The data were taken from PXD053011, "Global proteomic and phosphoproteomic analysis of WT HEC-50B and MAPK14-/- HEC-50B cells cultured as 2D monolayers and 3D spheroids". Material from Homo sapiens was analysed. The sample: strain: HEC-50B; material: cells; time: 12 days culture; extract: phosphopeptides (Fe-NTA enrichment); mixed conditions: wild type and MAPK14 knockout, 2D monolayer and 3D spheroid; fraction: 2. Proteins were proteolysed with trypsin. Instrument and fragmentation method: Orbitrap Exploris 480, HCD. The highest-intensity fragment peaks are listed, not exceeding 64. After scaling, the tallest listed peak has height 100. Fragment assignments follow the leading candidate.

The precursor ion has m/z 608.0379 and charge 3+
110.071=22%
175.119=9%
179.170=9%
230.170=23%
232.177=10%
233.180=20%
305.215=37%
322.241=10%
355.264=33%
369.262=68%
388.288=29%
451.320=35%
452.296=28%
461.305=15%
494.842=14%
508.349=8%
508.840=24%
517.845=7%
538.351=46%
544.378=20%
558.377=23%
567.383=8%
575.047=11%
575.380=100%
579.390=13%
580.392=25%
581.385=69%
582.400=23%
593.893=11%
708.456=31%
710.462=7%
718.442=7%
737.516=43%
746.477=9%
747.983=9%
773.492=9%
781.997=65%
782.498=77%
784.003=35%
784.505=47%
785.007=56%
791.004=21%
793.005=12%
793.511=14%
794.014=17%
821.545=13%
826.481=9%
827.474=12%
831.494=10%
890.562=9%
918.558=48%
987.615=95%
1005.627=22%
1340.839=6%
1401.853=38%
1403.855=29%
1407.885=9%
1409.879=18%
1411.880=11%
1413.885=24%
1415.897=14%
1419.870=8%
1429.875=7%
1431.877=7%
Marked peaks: 305.22: intact tag, 369.26: b1++, 451.32: y1+, 452.30: b3-H3PO4++, 508.84: b4-H3PO4++, 538.35: y2+, 558.38: b5-H3PO4++, 575.38: p-H3PO4+++, 593.89: b6-H3PO4++, 708.46: y4+, 737.52: b1+, 821.55: y5+, 890.56: y6-H3PO4+, 987.62: y7-H3PO4+
Proposed sequence: (+304.21)-K(+304.21)PS(+79.97)LVASK(+304.21) - 0.99
Molecular formula: C61[13C]21H144N13[15N]6O23P | Monoisotopic mass: 1821.0947 Da | Intensity explained: 35% | Bond coverage: 5 of 7 | Protein: cAMP-regulated phosphoprotein 19 (ARPP19, P56211) | Protein positions: 102-109 | Observed mass: 1821.092 Da